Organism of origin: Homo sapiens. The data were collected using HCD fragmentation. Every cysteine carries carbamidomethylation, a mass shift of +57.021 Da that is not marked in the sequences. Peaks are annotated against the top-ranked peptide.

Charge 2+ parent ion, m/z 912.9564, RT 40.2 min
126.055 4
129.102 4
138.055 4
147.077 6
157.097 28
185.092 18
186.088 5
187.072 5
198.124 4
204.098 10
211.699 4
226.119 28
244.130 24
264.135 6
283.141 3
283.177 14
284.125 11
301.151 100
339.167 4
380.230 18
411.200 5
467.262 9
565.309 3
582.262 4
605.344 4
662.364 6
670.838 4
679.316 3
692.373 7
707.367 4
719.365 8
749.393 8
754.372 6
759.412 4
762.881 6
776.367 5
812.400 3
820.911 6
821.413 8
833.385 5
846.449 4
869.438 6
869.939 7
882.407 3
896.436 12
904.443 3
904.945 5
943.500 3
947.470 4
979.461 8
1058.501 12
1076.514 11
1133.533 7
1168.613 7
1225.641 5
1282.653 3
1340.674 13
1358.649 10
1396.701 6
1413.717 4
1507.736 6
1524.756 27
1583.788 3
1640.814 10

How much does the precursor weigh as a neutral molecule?
It comes to 1823.898 Da, via (m/z − 1.00728) × 2.

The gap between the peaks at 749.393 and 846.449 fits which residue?
The gap amounts to 97.056; the matching residue is proline (P) at residue mass 97.053.

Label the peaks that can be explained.
y2 204.098, y3 301.151, y9 882.407, y10 979.461, y11 1076.514, y12 1133.533, y14 1358.649, y17 1640.814, y17^2+ 820.911, y18^2+ 869.438, b2 185.092, b4 339.167, b5 467.262, b7 692.373, b8 749.393, b9 846.449, b10 943.500, b12 1168.613, b13 1225.641, b14 1282.653, b15 1396.701, b16 1524.756, b16^2+ 762.881, y2-18 186.088, y2-17 187.072, y3-18 283.141, y3-17 284.125, y4-18 411.200, y17-17^2+ 812.400, b3-18 264.135, b16-17 1507.736, b16-17^2+ 754.372, a2 157.097, parent-17^2+ 904.443, internal-PQ-28 198.124, internal-PQ 226.119, internal-PGK 283.177, internal-PPGK 380.230, internal-PGKPQG 565.309, internal-PQGGNQ 582.262, internal-PPGKPQ 605.344, y17^2+ iso1 821.413, y18^2+ iso1 869.939, parent-17^2+ iso1 904.945

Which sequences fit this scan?
1. SPPGKPQGPPPQGGNQPQG (very high)